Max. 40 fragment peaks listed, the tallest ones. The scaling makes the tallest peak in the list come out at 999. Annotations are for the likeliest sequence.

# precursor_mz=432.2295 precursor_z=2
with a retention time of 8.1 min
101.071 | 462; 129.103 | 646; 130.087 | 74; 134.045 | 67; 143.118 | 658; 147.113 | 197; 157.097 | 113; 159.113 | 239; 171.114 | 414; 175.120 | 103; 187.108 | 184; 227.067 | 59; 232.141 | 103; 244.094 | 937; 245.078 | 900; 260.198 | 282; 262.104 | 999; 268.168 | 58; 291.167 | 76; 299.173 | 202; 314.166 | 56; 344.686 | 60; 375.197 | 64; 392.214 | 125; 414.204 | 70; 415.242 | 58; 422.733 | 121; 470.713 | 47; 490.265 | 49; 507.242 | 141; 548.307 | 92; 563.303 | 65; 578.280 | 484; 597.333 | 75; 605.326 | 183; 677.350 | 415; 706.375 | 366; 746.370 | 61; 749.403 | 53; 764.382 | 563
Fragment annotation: 147.113 y1; 291.167 y3; 392.214 y4; 507.242 y5; 578.280 y6; 677.350 y7; 764.382 y8; 187.108 b2; 129.103 y1-H2O; 130.087 y1-NH3; 746.370 y8-H2O; 268.168 b3-H2O; 159.113 a2
Proposed peptide: VSVADTSGK (secure, 99%)
Formula: C35H62N10O15 | Theoretical neutral mass: 862.4396 Da | Matched intensity: 33% | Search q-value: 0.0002 | Source protein: Flagellar M-ring protein (fliF, Q72FA1) | Protein positions: 209-217 | Observed mass: 862.444 Da

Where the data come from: Species listed for the study: Nitratidesulfovibrio vulgaris str. Hildenborough and Methanococcus maripaludis S2. Experimental condition: material: whole cells; medium: CCMA medium, anaerobic, 37 °C; time: stationary phase. Digested with trypsin. Instrument and fragmentation method: Orbitrap Exploris 480, HCD.